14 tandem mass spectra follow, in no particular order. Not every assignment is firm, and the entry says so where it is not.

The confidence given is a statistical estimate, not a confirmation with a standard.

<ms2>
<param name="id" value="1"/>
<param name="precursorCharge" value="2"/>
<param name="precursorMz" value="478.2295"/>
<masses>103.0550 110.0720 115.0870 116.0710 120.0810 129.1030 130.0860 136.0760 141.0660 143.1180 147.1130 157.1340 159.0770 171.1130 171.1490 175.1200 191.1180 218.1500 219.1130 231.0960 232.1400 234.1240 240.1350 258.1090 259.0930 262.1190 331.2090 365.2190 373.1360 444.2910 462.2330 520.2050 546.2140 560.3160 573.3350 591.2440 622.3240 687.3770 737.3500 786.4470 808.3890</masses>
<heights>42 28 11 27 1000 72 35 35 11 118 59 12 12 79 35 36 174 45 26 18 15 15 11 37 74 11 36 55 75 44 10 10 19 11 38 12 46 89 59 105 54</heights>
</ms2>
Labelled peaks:
- 147.1130: y(1)
- 622.3240: y(5)
- 808.3890: y(7)
- 129.1030: y(1)-H2O
- 130.0860: y(1)-NH3
- 258.1090: int(EQ)
- 120.0810: immonium F
Best hit: FDAAEQFK (prob. 0.75); FADAEQFK (prob. 0.15)
These differ by one swap of neighbours.
Measured neutral mass: 954.444 Da

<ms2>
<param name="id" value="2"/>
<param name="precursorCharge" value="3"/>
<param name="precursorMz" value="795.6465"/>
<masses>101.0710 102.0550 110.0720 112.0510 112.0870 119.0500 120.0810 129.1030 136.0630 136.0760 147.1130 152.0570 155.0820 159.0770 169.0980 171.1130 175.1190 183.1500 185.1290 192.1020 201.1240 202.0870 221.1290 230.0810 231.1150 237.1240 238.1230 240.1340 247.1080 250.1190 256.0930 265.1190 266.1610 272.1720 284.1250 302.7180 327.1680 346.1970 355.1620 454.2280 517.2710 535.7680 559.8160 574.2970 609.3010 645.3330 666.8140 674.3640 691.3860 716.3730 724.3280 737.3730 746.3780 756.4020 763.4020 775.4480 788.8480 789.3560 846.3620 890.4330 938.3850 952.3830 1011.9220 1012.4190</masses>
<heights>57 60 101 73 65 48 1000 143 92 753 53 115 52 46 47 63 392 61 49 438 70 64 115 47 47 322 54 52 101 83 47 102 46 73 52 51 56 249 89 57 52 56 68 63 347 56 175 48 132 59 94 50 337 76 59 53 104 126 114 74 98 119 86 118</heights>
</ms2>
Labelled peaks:
- 175.1190: y(1)
- 691.3860: y(6)
- 346.1970: y(6)^2+
- 535.7680: y(9)^2+
- 609.3010: y(10)^2+
- 666.8140: y(11)^2+
- 724.3280: y(12)^2+
- 788.8480: y(13)^2+
- 846.3620: y(14)^2+
- 265.1190: b(2)
- 674.3640: y(6)-NH3
- 890.4330: y(8)-NH3
- 938.3850: y(16)-H3PO4^2+
- 1011.9220: y(17)-H3PO4^2+
- 247.1080: b(2)-H2O
- 237.1240: a(2)
- 102.0550: immonium E
- 112.0870: immonium R-NH3
- 120.0810: immonium F
- 136.0760: immonium Y
- 789.3560: y(13)^2+ isotope
- 1012.4190: y(17)-H3PO4^2+ isotope
Best hit: YTFS(+79.97)DDEDDFYTDSTATRR (prob. 0.99)
Chemical formula: C98H138N25O43P
Error: +2.5 ppm
Species: Neurospora crassa
Measured neutral mass: 2383.918 Da
Residues whose order the peaks leave open: Y1-T2, F3-D5, Y11-D13, S14-R18

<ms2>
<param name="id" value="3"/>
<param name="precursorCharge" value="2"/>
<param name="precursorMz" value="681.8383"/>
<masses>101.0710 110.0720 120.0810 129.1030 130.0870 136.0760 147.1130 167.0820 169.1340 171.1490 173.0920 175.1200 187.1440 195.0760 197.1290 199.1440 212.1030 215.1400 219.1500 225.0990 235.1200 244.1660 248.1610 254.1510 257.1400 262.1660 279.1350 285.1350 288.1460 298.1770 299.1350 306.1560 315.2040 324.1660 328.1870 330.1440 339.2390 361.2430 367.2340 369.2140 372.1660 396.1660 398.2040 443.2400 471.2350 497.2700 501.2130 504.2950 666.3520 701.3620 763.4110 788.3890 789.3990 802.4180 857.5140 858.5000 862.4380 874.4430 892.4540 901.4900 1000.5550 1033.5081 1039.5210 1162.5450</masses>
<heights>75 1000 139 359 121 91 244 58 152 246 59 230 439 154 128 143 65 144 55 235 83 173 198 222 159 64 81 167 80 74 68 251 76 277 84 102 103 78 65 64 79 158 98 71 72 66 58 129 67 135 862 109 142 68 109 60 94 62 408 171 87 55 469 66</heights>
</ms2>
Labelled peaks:
- 175.1200: y(1)
- 666.3520: y(6)
- 763.4110: y(7)
- 892.4540: y(8)
- 1039.5210: y(9)
- 324.1660: b(3)
- 471.2350: b(4)
- 874.4430: y(8)-H2O
- 306.1560: b(3)-H2O
- 443.2400: a(4)
- 372.1660: int(SHF)
- 501.2130: int(SHFE)
- 110.0720: immonium H
- 120.0810: immonium F
Best hit: VSHFEPSSAVFR (prob. 0.90)
Chemical formula: C62H91N17O18
Error: -7.9 ppm
Species: Neurospora crassa
Measured neutral mass: 1361.662 Da
Residues whose order the peaks leave open: V1-H3, S7-F11

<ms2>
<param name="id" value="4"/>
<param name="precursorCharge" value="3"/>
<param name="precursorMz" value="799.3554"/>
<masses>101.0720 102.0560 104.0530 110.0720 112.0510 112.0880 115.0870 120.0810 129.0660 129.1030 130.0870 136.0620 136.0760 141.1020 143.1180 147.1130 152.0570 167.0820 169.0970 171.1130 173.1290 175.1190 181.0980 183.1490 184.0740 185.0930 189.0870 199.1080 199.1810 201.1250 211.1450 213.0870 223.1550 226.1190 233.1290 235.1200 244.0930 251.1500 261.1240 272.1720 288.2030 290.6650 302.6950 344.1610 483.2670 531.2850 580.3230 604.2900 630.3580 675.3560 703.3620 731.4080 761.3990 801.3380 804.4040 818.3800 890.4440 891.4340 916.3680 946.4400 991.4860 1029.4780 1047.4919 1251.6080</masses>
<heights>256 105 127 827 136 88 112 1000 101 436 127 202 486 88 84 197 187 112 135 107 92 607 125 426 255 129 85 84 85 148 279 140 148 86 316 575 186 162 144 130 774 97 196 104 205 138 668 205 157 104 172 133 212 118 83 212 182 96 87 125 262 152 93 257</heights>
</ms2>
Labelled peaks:
- 175.1190: y(1)
- 288.2030: y(2)
- 531.2850: y(4)
- 630.3580: y(5)
- 761.3990: y(6)
- 890.4440: y(7)
- 991.4860: y(8)
- 1251.6080: y(10)
- 801.3380: b(6)
- 916.3680: b(7)
- 604.2900: b(5)-H3PO4
- 703.3620: b(6)-H3PO4
- 818.3800: b(7)-H3PO4
- 946.4400: b(8)-H3PO4
- 1047.4919: b(9)-H3PO4
- 101.0720: immonium Q
- 102.0560: immonium E
- 104.0530: immonium M
- 112.0880: immonium R-NH3
- 136.0760: immonium Y
Best hit: RSYS(+79.97)QVDQTPYTEMVQDLR (prob. 0.65); RS(+79.97)YSQVDQTPYTEMVQDLR (prob. 0.35)
Same sequence; the site is what is uncertain.
Species: Neurospora crassa
Measured neutral mass: 2395.044 Da

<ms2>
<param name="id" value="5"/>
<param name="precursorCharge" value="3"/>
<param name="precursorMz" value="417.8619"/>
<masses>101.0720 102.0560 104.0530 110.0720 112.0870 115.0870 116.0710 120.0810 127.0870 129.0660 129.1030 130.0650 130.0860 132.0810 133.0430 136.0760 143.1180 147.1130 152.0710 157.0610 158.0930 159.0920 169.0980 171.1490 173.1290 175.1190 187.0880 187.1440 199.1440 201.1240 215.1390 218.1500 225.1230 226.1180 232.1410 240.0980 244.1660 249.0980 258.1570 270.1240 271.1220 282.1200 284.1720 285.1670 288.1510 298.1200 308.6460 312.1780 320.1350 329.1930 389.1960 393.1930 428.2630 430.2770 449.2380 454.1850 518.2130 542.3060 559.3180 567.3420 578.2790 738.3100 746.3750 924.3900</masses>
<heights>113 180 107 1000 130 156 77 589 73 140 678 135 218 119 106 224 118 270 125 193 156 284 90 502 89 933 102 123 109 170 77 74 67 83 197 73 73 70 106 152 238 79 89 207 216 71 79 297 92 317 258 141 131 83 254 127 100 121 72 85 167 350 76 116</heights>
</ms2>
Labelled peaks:
- 175.1190: y(1)
- 312.1780: y(2)
- 449.2380: y(3)
- 225.1230: y(3)^2+
- 578.2790: y(4)
- 738.3100: y(5)
- 924.3900: y(6)
- 199.1440: b(2)
- 158.0930: y(1)-NH3
- 454.1850: y(6)-NH3^2+
- 518.2130: y(7)-H2O^2+
- 171.1490: a(2)
- 102.0560: immonium E
- 110.0720: immonium H
- 112.0870: immonium R-NH3
- 133.0430: immonium C(cam)
- 159.0920: immonium W
Best hit: VVEWC(+57.02)EHHR (prob. 0.99)
Chemical formula: C54H78N18O15S
Error: +1.9 ppm
Species: Neurospora crassa
Measured neutral mass: 1250.564 Da
Residues whose order the peaks leave open: none

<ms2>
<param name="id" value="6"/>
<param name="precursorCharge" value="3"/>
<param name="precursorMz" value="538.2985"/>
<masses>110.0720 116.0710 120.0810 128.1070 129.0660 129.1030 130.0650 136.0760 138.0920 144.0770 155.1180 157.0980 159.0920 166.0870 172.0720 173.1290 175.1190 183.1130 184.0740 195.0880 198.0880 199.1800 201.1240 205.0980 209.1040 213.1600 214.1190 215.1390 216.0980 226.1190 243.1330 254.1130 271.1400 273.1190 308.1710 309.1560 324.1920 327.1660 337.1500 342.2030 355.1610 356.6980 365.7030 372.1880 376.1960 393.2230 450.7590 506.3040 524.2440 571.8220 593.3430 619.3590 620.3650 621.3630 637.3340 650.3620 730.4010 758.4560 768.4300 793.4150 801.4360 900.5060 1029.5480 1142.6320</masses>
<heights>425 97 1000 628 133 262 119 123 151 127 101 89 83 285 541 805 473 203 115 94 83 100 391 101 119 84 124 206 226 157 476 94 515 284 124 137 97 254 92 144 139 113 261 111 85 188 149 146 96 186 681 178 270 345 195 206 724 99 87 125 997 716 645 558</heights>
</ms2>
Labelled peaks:
- 175.1190: y(1)
- 393.2230: y(3)
- 506.3040: y(4)
- 593.3430: y(5)
- 730.4010: y(6)
- 365.7030: y(6)^2+
- 801.4360: y(7)
- 900.5060: y(8)
- 450.7590: y(8)^2+
- 1029.5480: y(9)
- 1142.6320: y(10)
- 571.8220: y(10)^2+
- 201.1240: b(2)
- 372.1880: b(4)
- 376.1960: y(3)-NH3
- 356.6980: y(6)-H2O^2+
- 183.1130: b(2)-H2O
- 355.1610: b(4)-NH3
- 173.1290: a(2)
- 129.1030: int(GV-CO)
- 144.0770: int(NG-CO)
- 157.0980: int(GV)
- 172.0720: int(NG)
- 198.0880: int(TN-H2O)
- 209.1040: int(AH)
- 213.1600: int(VL)
- 215.1390: int(LE-CO)
- 216.0980: int(TN)
- 243.1330: int(LE)
- 271.1400: int(NGV)
- 273.1190: int(TNG)
- 308.1710: int(VAH)
- 324.1920: int(VLE-H2O)
- 342.2030: int(VLE)
- 110.0720: immonium H
- 120.0810: immonium F
Best hit: VTNGVLEVAHSIFAR (prob. 0.99)
Chemical formula: C72H117N21O21
Error: +0.2 ppm
Species: Neurospora crassa
Measured neutral mass: 1611.874 Da
Residues whose order the peaks leave open: V1-T2, N3-G4, F13-A14

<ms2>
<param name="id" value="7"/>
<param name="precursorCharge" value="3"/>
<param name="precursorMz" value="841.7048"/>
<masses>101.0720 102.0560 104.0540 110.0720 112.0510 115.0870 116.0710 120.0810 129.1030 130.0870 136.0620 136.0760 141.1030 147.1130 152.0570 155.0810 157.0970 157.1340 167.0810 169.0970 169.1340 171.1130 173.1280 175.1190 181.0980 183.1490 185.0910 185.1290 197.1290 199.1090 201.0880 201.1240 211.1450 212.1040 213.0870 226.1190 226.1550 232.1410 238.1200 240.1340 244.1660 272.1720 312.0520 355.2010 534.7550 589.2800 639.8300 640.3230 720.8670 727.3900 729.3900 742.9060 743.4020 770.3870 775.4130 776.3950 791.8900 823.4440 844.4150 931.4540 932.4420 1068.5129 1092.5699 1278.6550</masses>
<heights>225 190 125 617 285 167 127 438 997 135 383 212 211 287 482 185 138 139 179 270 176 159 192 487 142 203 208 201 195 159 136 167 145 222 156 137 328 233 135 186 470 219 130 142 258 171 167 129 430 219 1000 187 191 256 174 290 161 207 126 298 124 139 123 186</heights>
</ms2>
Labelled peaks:
- 175.1190: y(1)
- 232.1410: y(2)
- 181.0980: y(3)^2+
- 729.3900: y(7)
- 844.4150: y(8)
- 931.4540: y(9)
- 1068.5129: y(10)
- 534.7550: y(10)^2+
- 1278.6550: y(12)
- 639.8300: y(12)^2+
- 101.0720: immonium Q
- 102.0560: immonium E
- 110.0720: immonium H
Best hit: GSSS(+79.97)S(+79.97)RGPQQLPLHSDPIGTEGR (prob. 0.15); GS(+79.97)SSS(+79.97)RGPQQLPLHSDPIGTEGR (prob. 0.15); GS(+79.97)S(+79.97)SSRGPQQLPLHSDPIGTEGR (prob. 0.15); GS(+79.97)SS(+79.97)SRGPQQLPLHSDPIGTEGR (prob. 0.15)
Same sequence; the site is what is uncertain.
Measured neutral mass: 2522.093 Da

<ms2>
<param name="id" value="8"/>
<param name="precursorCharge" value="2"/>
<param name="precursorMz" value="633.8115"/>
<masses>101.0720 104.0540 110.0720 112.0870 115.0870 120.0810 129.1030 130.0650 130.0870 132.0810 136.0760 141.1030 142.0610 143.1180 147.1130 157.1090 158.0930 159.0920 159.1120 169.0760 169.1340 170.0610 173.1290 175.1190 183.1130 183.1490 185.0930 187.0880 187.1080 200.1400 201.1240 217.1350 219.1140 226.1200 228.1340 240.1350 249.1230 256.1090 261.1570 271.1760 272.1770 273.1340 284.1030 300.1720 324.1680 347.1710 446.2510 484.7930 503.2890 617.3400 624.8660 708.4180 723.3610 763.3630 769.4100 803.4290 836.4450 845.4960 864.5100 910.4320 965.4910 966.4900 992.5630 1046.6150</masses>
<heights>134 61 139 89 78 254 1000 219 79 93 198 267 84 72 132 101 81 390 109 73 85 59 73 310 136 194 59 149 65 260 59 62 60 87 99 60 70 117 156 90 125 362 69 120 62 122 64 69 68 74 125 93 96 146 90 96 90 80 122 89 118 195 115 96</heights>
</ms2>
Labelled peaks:
- 147.1130: y(1)
- 261.1570: y(2)
- 503.2890: y(4)
- 803.4290: y(7)
- 966.4900: y(8)
- 129.1030: y(1)-H2O
- 130.0870: y(1)-NH3
- 284.1030: b(2)-NH3
- 273.1340: a(2)
- 136.0760: immonium Y
- 159.0920: immonium W
Best hit: NWYSVNLENK (prob. 0.98)
Chemical formula: C57H83N15O18
Error: +3.5 ppm
Species: Neurospora crassa
Measured neutral mass: 1265.608 Da
Residues whose order the peaks leave open: N1-W2, S4-N6, L7-E8

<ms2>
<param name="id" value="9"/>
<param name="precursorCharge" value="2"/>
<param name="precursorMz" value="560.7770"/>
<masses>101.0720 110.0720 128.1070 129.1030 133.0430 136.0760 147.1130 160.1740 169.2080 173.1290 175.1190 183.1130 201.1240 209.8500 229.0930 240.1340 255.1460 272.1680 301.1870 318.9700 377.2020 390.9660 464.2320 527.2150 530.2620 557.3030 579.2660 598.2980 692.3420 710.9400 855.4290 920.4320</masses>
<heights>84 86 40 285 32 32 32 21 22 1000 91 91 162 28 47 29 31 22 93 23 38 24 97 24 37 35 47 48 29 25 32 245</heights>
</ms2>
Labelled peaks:
- 147.1130: y(1)
- 377.2020: y(3)
- 464.2320: y(4)
- 579.2660: y(5)
- 692.3420: y(6)
- 920.4320: y(9)
- 201.1240: b(2)
- 129.1030: y(1)-H2O
- 183.1130: b(2)-H2O
- 240.1340: b(3)-H2O
- 173.1290: a(2)
- 229.0930: int(GGN)
Best hit: TVGGNLDSTEK (prob. 0.99)
Chemical formula: C45H77N13O20
Error: -1.2 ppm
Species: Neurospora crassa
Measured neutral mass: 1119.539 Da
Residues whose order the peaks leave open: T1-V2, G3-N5, T9-E10

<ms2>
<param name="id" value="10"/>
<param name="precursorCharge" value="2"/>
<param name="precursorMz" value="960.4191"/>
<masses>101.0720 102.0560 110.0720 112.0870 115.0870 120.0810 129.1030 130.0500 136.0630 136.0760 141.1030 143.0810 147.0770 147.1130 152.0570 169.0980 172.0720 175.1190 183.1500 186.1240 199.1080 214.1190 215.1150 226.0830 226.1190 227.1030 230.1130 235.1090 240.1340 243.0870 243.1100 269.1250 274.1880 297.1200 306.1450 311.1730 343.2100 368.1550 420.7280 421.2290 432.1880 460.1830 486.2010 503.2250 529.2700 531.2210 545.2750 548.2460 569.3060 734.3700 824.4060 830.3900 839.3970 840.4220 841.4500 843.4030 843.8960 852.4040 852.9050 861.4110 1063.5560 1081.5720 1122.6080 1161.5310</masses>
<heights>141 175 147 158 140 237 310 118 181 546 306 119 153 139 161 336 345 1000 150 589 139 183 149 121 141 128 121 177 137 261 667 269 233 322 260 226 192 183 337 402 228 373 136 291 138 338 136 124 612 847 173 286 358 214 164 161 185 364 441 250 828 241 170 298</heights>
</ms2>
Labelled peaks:
- 175.1190: y(1)
- 274.1880: y(2)
- 172.0720: b(2)
- 243.1100: b(3)
- 548.2460: b(6)
- 343.2100: y(3)-H3PO4
- 569.3060: y(5)-H3PO4
- 1161.5310: y(11)-H3PO4
- 226.0830: b(3)-NH3
- 460.1830: b(5)-NH3
- 531.2210: b(6)-NH3
- 215.1150: a(3)
- 306.1450: int(AYA)
- 102.0560: immonium E
- 112.0870: immonium R-NH3
- 136.0760: immonium Y
Best hit: NGAYAALPLGTGS(+79.97)PES(+79.97)VR (prob. 0.70); NGAYAALPLGT(+79.97)GSPES(+79.97)VR (prob. 0.20)
Same sequence; the site is what is uncertain.
Species: Neurospora crassa
Measured neutral mass: 1918.824 Da

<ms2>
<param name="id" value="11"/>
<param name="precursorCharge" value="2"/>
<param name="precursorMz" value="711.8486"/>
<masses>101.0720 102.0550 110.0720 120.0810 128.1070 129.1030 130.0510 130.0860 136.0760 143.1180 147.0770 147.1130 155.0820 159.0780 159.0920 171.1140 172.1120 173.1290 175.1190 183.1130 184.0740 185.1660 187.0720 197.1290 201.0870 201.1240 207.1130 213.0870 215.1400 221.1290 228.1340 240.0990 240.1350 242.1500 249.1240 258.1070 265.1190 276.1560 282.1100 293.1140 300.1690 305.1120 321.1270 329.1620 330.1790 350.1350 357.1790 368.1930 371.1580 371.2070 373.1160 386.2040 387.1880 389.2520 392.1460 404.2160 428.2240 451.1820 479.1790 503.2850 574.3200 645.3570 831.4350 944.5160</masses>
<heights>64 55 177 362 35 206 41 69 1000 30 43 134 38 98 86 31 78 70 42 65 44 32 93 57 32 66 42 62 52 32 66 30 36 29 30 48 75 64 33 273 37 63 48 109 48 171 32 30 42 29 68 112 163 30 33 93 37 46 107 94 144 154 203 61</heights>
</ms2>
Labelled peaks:
- 147.1130: y(1)
- 276.1560: y(2)
- 404.2160: y(3)
- 503.2850: y(4)
- 574.3200: y(5)
- 645.3570: y(6)
- 831.4350: y(7)
- 944.5160: y(8)
- 187.0720: b(2)
- 350.1350: b(3)
- 479.1790: b(4)
- 129.1030: y(1)-H2O
- 130.0860: y(1)-NH3
- 386.2040: y(3)-H2O
- 387.1880: y(3)-NH3
- 159.0780: a(2)
- 451.1820: a(4)
- 143.1180: int(AV-CO)
- 171.1140: int(AV)
- 228.1340: int(VQ)
- 240.0990: int(QE-H2O)
- 242.1500: int(AAV)
- 258.1070: int(QE)
- 265.1190: int(YE-CO)
- 293.1140: int(YE)
- 300.1690: int(IW)
- 329.1620: int(WAA)
- 357.1790: int(VQE)
- 371.2070: int(IWA)
- 101.0720: immonium Q
- 102.0550: immonium E
- 136.0760: immonium Y
- 159.0920: immonium W
Best hit: DAYEIWAAVQEK (prob. 0.99)
Chemical formula: C65H95N15O21
Error: -0.0 ppm
Species: Neurospora crassa
Measured neutral mass: 1421.683 Da
Residues whose order the peaks leave open: D1-A2

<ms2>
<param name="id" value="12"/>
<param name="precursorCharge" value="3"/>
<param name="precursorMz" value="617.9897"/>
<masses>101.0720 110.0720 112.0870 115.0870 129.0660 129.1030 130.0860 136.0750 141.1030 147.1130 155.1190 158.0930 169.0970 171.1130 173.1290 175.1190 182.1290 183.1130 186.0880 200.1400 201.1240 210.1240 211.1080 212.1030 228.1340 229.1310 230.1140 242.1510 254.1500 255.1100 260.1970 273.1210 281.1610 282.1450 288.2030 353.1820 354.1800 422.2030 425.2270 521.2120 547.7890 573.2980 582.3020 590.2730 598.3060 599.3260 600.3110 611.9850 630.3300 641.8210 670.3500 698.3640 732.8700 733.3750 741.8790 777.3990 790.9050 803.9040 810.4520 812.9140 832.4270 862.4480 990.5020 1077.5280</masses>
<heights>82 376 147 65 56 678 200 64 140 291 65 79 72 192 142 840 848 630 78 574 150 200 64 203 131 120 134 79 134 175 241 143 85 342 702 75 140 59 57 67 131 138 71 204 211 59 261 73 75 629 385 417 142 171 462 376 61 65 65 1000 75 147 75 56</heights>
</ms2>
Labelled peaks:
- 175.1190: y(1)
- 425.2270: y(7)^2+
- 598.3060: y(11)^2+
- 641.8210: y(12)^2+
- 698.3640: y(13)^2+
- 741.8790: y(14)^2+
- 777.3990: y(15)^2+
- 812.9140: y(16)^2+
- 862.4480: y(17)^2+
- 228.1340: b(2)
- 158.0930: y(1)-NH3
- 630.3300: y(5)-NH3
- 832.4270: y(7)-NH3
- 990.5020: y(9)-NH3
- 1077.5280: y(10)-NH3
- 732.8700: y(14)-H2O^2+
- 733.3750: y(14)-NH3^2+
- 803.9040: y(16)-H2O^2+
- 210.1240: b(2)-H2O
- 211.1080: b(2)-NH3
- 281.1610: b(3)-H2O
- 282.1450: b(3)-NH3
- 353.1820: b(4)-NH3
- 101.0720: a(1)
- 200.1400: a(2)
- 611.9850: precursor-H2O^3+
- 171.1130: int(VA)
- 173.1290: int(SL-CO)
- 183.1130: int(SL-H2O)
- 201.1240: int(SL)
- 212.1030: int(AAS-H2O)
- 230.1140: int(AAS)
- 242.1510: int(VAA)
- 112.0870: immonium R-NH3
Best hit: QVAASLSTSGTTTTTNRR (prob. 0.99)
Chemical formula: C73H130N26O30
Error: +1.4 ppm
Species: Neurospora crassa
Measured neutral mass: 1850.947 Da
Residues whose order the peaks leave open: T8-T11, T12-R17

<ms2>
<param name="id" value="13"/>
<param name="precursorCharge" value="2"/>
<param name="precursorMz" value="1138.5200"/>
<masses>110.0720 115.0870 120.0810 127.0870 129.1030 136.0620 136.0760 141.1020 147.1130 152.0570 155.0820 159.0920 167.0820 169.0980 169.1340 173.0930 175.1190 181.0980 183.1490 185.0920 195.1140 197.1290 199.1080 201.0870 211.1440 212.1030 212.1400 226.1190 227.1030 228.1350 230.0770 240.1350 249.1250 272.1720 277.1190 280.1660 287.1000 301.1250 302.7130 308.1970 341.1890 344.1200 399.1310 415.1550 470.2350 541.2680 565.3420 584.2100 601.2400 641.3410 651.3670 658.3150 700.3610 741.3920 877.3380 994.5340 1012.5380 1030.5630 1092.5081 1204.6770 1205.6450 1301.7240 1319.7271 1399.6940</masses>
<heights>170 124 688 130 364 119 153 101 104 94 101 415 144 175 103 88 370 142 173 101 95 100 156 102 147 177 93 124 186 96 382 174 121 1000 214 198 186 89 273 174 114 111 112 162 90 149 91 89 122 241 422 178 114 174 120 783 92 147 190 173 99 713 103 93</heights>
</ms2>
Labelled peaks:
- 175.1190: y(1)
- 272.1720: y(2)
- 1092.5081: y(10)
- 1399.6940: y(13)
- 700.3610: y(13)^2+
- 277.1190: b(2)
- 877.3380: b(7)
- 341.1890: y(3)-H3PO4
- 470.2350: y(4)-H3PO4
- 541.2680: y(5)-H3PO4
- 741.3920: y(7)-H3PO4
- 994.5340: y(10)-H3PO4
- 1204.6770: y(12)-H3PO4
- 1301.7240: y(13)-H3PO4
- 651.3670: y(13)-H3PO4^2+
- 249.1250: a(2)
- 127.0870: int(PG-CO)
- 141.1020: int(AP-CO)
- 155.0820: int(PG)
- 169.0980: int(AP)
- 173.0930: int(AE-CO)
- 183.1490: int(PL-CO)
- 195.1140: int(PP)
- 201.0870: int(AE)
- 211.1440: int(PL)
- 230.0770: int(ND)
- 308.1970: int(PPL)
- 344.1200: int(NDN)
- 415.1550: int(NDNA)
- 120.0810: immonium F
- 159.0920: immonium W
Best hit: FEWNDNAPPLPGVSLAES(+79.97)PR (prob. 0.99)
Chemical formula: C99H147N26O34P
Error: -2.5 ppm
Species: Neurospora crassa
Measured neutral mass: 2275.025 Da
Residues whose order the peaks leave open: F1-E2, W3-A7, P8-L10, P11-S18

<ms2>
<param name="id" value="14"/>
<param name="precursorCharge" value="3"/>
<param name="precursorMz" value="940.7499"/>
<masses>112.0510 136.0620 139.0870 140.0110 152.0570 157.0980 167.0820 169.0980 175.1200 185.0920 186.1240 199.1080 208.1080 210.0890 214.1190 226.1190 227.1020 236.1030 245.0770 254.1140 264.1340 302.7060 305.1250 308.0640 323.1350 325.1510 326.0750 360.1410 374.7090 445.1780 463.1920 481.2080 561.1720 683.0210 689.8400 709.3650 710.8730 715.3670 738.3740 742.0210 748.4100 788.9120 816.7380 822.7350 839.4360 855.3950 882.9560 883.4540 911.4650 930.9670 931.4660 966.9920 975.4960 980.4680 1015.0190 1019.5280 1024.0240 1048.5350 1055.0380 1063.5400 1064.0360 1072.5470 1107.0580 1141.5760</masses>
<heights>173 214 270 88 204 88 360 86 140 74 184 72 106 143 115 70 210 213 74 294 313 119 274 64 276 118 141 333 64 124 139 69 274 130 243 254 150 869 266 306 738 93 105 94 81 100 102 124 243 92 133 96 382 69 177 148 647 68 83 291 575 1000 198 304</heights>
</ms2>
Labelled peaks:
- 175.1200: y(1)
- 748.4100: y(8)
- 374.7090: y(8)^2+
- 1019.5280: y(11)
- 710.8730: y(15)^2+
- 788.9120: y(17)^2+
- 839.4360: y(18)^2+
- 882.9560: y(19)^2+
- 911.4650: y(20)^2+
- 975.4960: y(22)^2+
- 1024.0240: y(23)^2+
- 1072.5470: y(24)^2+
- 326.0750: b(3)
- 930.9670: y(21)-H2O^2+
- 931.4660: y(21)-NH3^2+
- 966.9920: y(22)-NH3^2+
- 1015.0190: y(23)-H2O^2+
- 1063.5400: y(24)-H2O^2+
- 1064.0360: y(24)-NH3^2+
- 1107.0580: y(25)-H3PO4^2+
- 308.0640: b(3)-H2O
- 325.1510: b(4)-H3PO4
- 157.0980: int(GV)
- 167.0820: int(PS-H2O)
- 169.0980: int(PA)
- 185.0920: int(PS)
- 226.1190: int(PAG)
- 883.4540: y(19)^2+ isotope
Best hit: ASS(+79.97)PSS(+79.97)PPAGGSTGVSSARPSSPPPPGGAR (prob. 0.70); AS(+79.97)SPSS(+79.97)PPAGGSTGVSSARPSSPPPPGGAR (prob. 0.10)
Same sequence; the site is what is uncertain.
Species: Neurospora crassa
Measured neutral mass: 2819.228 Da

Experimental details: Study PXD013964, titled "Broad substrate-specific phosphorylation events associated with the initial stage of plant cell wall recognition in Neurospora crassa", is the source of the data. Taxonomy: Neurospora crassa. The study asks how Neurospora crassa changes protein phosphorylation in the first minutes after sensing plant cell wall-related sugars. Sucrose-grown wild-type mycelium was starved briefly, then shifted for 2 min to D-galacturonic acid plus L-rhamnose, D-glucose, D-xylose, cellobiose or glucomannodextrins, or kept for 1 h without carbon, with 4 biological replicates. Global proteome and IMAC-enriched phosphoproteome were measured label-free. The proteins underwent trypsin digestion. Measured on Q Exactive.